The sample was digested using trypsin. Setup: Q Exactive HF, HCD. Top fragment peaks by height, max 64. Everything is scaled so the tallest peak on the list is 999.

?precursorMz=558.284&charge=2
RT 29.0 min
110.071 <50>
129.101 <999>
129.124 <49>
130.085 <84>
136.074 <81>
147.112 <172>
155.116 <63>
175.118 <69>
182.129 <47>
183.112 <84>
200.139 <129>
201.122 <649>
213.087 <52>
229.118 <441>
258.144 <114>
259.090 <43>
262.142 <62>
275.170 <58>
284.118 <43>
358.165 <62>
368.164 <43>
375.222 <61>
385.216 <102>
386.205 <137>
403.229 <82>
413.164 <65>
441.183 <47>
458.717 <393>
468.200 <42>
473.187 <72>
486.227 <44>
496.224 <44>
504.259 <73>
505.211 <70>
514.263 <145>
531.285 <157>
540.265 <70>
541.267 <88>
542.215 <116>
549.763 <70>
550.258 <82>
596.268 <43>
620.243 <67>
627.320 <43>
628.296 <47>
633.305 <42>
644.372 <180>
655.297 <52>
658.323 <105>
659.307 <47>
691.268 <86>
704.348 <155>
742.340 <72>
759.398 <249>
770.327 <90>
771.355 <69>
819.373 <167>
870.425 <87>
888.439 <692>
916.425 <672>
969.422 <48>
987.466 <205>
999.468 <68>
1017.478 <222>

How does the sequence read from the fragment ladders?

Precursor neutral mass is 1114.553 Da (m/z 558.284, charge state 2+).

y-ion ladder, read starting at the C-terminus, from H2O plus a proton (19.018):
y1 147.112: +128.094 = K
y2 262.142: +115.030 = D
y3 375.222: +113.080 = L/I
y4 504.259: +129.037 = E
y5 633.305: +129.046 = E
y6 704.348: +71.043 = A
y7 819.373: +115.025 = D
y8 916.425: +97.052 = P
y9 987.466: +71.041 = A
What remains between the final y ion and the whole peptide (MH+)? 128.09 = K

KAPDAEELDK matches; calculated mass 1114.551 Da. The mass differences alone cannot distinguish L from I.

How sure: very high, 99%
Annotation: y1-H2O = 129.101; y1-NH3 = 130.085; y1 = 147.112; b2-H2O = 182.129; b2-NH3 = 183.112; b2 = 200.139; y2 = 262.142; y3 = 375.222; internal PDAE = 413.164; y8++ = 458.717; y4 = 504.259; parent-NH3++ = 549.763; y5 = 633.305; internal PDAEEL = 655.297; y6 = 704.348; y7 = 819.373; y8 = 916.425; y9 = 987.466